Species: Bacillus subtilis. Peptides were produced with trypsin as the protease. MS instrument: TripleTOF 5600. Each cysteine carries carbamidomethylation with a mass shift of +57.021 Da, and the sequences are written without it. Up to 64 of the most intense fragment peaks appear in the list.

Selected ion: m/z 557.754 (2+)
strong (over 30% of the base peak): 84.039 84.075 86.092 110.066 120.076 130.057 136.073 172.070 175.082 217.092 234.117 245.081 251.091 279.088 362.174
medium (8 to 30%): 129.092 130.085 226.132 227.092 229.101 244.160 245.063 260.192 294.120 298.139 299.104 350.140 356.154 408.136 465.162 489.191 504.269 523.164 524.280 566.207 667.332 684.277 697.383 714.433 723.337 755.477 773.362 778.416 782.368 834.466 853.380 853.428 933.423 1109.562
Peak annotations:
260.192  y2
504.269  y4
667.332  y5
782.368  y6
853.380  y7
130.085  y1-NH3
Top candidate: NFADYDEIK, probability 90%
Modifications: none
Bonds covered: 5 of 8
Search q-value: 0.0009
From protein: Disulfide bond formation protein D (bdbD, O32218)